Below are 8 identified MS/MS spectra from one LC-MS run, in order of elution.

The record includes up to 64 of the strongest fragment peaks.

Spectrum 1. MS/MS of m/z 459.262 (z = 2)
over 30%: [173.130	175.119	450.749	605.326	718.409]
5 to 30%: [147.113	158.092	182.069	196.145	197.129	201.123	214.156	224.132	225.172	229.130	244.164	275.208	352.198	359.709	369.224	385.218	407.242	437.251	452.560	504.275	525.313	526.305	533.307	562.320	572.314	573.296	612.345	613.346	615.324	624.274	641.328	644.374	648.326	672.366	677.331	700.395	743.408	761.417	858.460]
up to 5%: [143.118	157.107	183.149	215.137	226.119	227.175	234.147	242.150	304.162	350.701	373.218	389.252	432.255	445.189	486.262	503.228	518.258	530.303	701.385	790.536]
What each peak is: 157.107 = y1-H2O, 158.092 = y1-NH3, 175.119 = y1, 229.130 = y2-NH3, 385.218 = b3, 432.255 = y4, 450.749 = prec-NH3^2+, 486.262 = b4, 533.307 = y5, 573.296 = b5, 644.374 = a6, 648.326 = y6, 672.366 = b6, 743.408 = b7, 761.417 = y7
Peptide: RIDTSVAR, 99%
Modified residues: none
Cleavages seen: 7 of 7
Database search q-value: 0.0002
Likely co-fragmented peptide: HGSDLNHSGVPPR [z=3] - 369.224 = y3, 525.313 = y5, 612.345 = y6, 624.274 = b6

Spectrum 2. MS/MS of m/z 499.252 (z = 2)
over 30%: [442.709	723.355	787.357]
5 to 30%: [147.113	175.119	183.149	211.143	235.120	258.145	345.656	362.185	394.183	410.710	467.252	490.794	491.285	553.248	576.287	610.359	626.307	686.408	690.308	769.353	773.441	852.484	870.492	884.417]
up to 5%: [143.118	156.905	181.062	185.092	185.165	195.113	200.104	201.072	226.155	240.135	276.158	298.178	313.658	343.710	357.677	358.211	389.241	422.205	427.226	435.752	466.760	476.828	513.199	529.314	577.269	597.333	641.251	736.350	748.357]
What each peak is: 147.113 = y1, 183.149 = a2, 195.113 = internal PP, 211.143 = b2, 235.120 = internal PH, 258.145 = y2-NH3, 313.658 = y5-CH4SO^2+, 345.656 = y5^2+, 358.211 = y3-CH4SO, 362.185 = y6-CH4SO^2+, 394.183 = y6^2+, 410.710 = y7-CH4SO^2+, 422.205 = y3, 442.709 = y7^2+, 467.252 = prec-CH4SO^2+, 553.248 = y4, 626.307 = y5-CH4SO, 641.251 = internal PHMM(ox)Q, 690.308 = y5, 723.355 = y6-CH4SO, 787.357 = y6, 884.417 = y7
Peptide: LPPHMM(ox)QK, 98%
Modified residues: oxidation on M6
Cleavages seen: 6 of 7
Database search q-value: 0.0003
Likely co-fragmented peptide: KPSPTVIEK [z=2] - 226.155 = b2, 276.158 = y2, 389.241 = y3, 610.359 = b6, 686.408 = y6, 773.441 = y7, 852.484 = b8, 870.492 = y8

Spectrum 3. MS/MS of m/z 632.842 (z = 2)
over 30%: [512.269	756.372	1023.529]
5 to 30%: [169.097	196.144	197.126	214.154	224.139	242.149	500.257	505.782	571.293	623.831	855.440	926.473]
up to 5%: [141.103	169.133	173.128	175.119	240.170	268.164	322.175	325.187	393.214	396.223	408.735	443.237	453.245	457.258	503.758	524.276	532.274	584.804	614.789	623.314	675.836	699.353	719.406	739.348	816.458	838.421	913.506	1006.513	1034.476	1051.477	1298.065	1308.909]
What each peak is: 141.103 = internal PA-CO, 169.097 = internal PA, 175.119 = y1, 214.154 = a2, 224.139 = b2-H2O, 242.149 = b2, 268.164 = internal PAV, 322.175 = b3-NH3, 325.187 = internal PAVG, 393.214 = b4-NH3, 443.237 = y4, 453.245 = internal PAVGQ, 500.257 = y5, 503.758 = y11-NH3^2+, 512.269 = y11^2+, 571.293 = y6, 623.831 = prec-H2O^2+, 699.353 = y7, 739.348 = y8-NH3, 756.372 = y8, 838.421 = y9-NH3, 855.440 = y9, 926.473 = y10, 1006.513 = y11-NH3, 1023.529 = y11
Peptide: QIPAVGQAGGPNR, 99%
Modified residues: none
Cleavages seen: 9 of 12
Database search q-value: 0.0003

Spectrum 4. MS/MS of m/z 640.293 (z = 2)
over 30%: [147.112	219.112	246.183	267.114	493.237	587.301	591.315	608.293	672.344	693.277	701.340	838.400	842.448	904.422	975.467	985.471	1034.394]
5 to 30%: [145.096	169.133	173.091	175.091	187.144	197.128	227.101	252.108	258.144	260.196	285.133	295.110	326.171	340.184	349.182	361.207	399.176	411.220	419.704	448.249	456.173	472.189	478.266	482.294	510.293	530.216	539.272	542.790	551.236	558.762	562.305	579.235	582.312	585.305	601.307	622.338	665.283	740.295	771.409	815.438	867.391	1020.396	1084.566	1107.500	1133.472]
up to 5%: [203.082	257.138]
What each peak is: 147.112 = y1, 227.101 = internal PE, 246.183 = y2, 252.108 = internal HN, 257.138 = internal FH-CO, 267.114 = a2, 285.133 = internal FH, 295.110 = b2, 361.207 = y3, 399.176 = internal FHN, 419.704 = y7^2+, 456.173 = internal NPED, 493.237 = y8^2+, 530.216 = internal MFHN, 558.762 = y9^2+, 579.235 = b4, 587.301 = y5, 665.283 = a5, 693.277 = b5, 701.340 = y6, 838.400 = y7, 985.471 = y8, 1034.394 = b8, 1133.472 = b9
Peptide: YMFHNPEDVK, 99%
Modified residues: none
Cleavages seen: 8 of 9
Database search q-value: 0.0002
Likely co-fragmented peptide: VPEIAVSHVSSR [z=2] - 197.128 = b2, 326.171 = b3, 349.182 = y3, 448.249 = y4, 510.293 = b5, 585.305 = y5, 672.344 = y6, 771.409 = y7, 842.448 = y8, 1084.566 = y10

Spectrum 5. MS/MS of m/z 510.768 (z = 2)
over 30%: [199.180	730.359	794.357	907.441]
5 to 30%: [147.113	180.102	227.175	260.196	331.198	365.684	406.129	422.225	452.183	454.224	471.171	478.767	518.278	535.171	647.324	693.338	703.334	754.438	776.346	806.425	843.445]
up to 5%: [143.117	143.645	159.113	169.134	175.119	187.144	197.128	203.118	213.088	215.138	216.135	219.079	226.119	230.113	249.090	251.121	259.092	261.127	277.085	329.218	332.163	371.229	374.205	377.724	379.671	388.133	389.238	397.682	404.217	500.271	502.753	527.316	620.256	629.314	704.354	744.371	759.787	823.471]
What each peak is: 147.113 = y1, 199.180 = a2, 227.175 = b2, 249.090 = internal M(ox)E-CO, 259.092 = internal EE, 260.196 = y2, 261.127 = internal LM(ox), 277.085 = internal M(ox)E, 365.684 = y6-CH4SO^2+, 371.229 = y3-H2O, 374.205 = b3, 388.133 = internal EEE, 389.238 = y3, 397.682 = y6^2+, 406.129 = internal M(ox)EE, 422.225 = y7-CH4SO^2+, 454.224 = y7^2+, 478.767 = prec-CH4SO^2+, 500.271 = y4-H2O, 518.278 = y4, 535.171 = internal M(ox)EEE, 629.314 = y5-H2O, 647.324 = y5, 730.359 = y6-CH4SO, 776.346 = y6-H2O, 794.357 = y6, 843.445 = y7-CH4SO, 907.441 = y7
Peptide: LLM(ox)EEELK, 99%
Modified residues: oxidation on M3
Cleavages seen: 7 of 7
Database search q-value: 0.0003

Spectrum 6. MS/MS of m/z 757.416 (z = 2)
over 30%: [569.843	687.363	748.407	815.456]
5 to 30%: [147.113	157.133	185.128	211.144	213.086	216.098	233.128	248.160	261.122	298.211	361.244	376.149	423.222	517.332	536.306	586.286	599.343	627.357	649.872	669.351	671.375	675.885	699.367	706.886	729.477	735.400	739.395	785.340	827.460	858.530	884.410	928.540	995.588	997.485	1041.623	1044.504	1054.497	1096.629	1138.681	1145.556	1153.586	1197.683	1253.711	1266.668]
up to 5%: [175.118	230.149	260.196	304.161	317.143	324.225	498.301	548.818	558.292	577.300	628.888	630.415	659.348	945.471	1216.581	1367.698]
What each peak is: 147.113 = y1, 216.098 = b2, 230.149 = y2-H2O, 248.160 = y2, 317.143 = b3, 361.244 = y3, 498.301 = y9^2+, 517.332 = y5, 548.818 = y10^2+, 577.300 = b11^2+, 599.343 = y11^2+, 630.415 = y6, 649.872 = y12^2+, 706.886 = y13^2+, 729.477 = y7, 748.407 = prec-H2O^2+, 785.340 = b7, 858.530 = y8, 884.410 = b8, 995.588 = y9, 997.485 = b9, 1054.497 = b10, 1096.629 = y10, 1153.586 = b11, 1197.683 = y11, 1266.668 = b12, 1367.698 = b13
Peptide: TNTTTHEVLGVLTK, 99%
Modified residues: none
Cleavages seen: 13 of 13
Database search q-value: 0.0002
Likely co-fragmented peptide: YPDPLIKPNDTIK [z=2] - 260.196 = y2, 261.122 = b2, 376.149 = b3, 586.286 = b5, 687.363 = y6, 699.367 = b6, 815.456 = y7, 827.460 = b7, 928.540 = y8, 1041.623 = y9, 1138.681 = y10, 1253.711 = y11

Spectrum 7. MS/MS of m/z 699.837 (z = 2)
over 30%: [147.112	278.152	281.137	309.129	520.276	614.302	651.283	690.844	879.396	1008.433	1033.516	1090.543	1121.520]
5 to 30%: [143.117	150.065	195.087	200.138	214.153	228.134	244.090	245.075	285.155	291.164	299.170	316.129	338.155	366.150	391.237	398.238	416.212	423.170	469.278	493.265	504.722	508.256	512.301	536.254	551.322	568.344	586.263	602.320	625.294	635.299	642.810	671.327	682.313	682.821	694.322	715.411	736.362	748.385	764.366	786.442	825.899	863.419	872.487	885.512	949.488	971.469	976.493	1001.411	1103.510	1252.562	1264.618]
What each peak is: 147.112 = y1, 195.087 = internal GH, 228.134 = internal GGL, 245.075 = internal DE, 278.152 = y2, 281.137 = a4, 309.129 = b4, 338.155 = a5, 366.150 = b5, 391.237 = y3, 423.170 = b6, 504.722 = b11^2+, 508.256 = y9-H2O^2+, 520.276 = y4, 536.254 = b7, 614.302 = y11^2+, 635.299 = y5, 642.810 = y12^2+, 651.283 = b8, 671.327 = y13^2+, 748.385 = y6, 764.366 = b9, 863.419 = y7, 879.396 = b10, 976.493 = y8, 1008.433 = b11, 1033.516 = y9, 1090.543 = y10, 1103.510 = b12-H2O, 1121.520 = b12, 1252.562 = b13
Peptide: GGGHGGLDIDELMK, 99%
Modified residues: none
Cleavages seen: 13 of 13
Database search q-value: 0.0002

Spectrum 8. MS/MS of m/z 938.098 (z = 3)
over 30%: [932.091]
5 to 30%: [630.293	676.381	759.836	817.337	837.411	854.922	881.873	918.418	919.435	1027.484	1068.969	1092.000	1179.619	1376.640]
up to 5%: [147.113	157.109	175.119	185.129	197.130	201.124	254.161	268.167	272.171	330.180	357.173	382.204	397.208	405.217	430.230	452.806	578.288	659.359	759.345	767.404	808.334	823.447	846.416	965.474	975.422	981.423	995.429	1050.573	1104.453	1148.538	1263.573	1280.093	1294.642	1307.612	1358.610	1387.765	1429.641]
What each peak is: 157.109 = y1-H2O, 175.119 = y1, 197.130 = internal PV, 254.161 = b2, 330.180 = y6-NH3^2+, 405.217 = internal VFSA, 630.293 = b6, 659.359 = y6-NH3, 676.381 = y6, 759.345 = b7, 759.836 = b13^2+, 808.334 = b14-H2O^2+, 817.337 = b14^2+, 823.447 = y7, 846.416 = y14-NH3^2+, 854.922 = y14^2+, 881.873 = b15^2+, 919.435 = y15^2+, 932.091 = prec-H2O^3+, 975.422 = b9, 995.429 = b17^2+, 1027.484 = y17^2+, 1050.573 = y9, 1068.969 = b18^2+, 1092.000 = y18^2+, 1104.453 = b10, 1179.619 = y10, 1294.642 = y11
Peptide: RPFGGDESEEREEDENLFPVFSAR, 90%
Modified residues: none
Cleavages seen: 11 of 23
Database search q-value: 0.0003

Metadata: Species of origin: Arabidopsis thaliana. Affinity purification coupled to mass spectrometry in Arabidopsis cell suspension cultures was used to define the composition of the outer kinetochore KMN complex in plants. DSN1, CSM1 (N- and C-terminal GSrhino fusions) and KNL1 (N-terminal fusion) served as baits, each purified in triplicate. Interactors were filtered against a large control AP-MS dataset of non-related baits. Conditions of this sample: material: cell suspension culture; extract: GSrhino affinity purification, on-bead digest. For digestion, trypsin was used. Instrument of acquisition: Q Exactive.